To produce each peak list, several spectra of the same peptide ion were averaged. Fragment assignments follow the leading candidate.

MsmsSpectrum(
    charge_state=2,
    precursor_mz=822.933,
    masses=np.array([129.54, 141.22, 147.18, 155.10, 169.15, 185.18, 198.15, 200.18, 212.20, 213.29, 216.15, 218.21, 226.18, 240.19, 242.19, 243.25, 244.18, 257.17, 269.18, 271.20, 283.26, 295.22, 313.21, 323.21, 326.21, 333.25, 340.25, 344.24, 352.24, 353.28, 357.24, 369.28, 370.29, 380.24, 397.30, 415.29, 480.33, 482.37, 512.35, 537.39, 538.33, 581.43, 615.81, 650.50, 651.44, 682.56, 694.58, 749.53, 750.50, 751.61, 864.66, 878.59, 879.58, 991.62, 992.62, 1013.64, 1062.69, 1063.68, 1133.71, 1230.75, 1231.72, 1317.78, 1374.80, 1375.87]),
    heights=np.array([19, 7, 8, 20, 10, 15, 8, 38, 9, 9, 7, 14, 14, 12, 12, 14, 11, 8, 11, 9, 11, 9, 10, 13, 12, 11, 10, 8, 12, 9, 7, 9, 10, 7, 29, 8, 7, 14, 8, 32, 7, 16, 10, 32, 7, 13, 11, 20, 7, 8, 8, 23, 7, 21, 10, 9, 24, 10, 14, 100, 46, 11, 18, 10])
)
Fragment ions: y1 +K 147.18; y2 +A 218.21; y3 +D 333.25; y4 +F 480.33; y5 +G 537.39; y6 +L 650.50; y7 +V 749.53; y8 +E 878.59; y9 +L 991.62; y10 +A 1062.69; y11 +A 1133.71; y12 +P 1230.75; y13 +S 1317.78; y14 +G 1374.80; b3 +AGA 200.18; b4 +A 271.20; b6 +GS 415.29; b7 +P 512.35; b6-H2O 397.30; a4 243.25; y5 iso1 538.33; y6 iso1 651.44; y7 iso1 750.50; y8 iso1 879.58; y9 iso1 992.62; y10 iso1 1063.68; y12 iso1 1231.72; y14 iso1 1375.87
Proposed peptide: AGAAGSPAALEVLGFDAK
Posterior probability: 0.99
Modified residues: none
Molecular formula: C73H117N19O24
Bond coverage: 15 of 17

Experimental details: Sampled organism(s): Zea mays. Fragmentation method: HCD. MS2 resolution: low (0.5 m/z tolerance).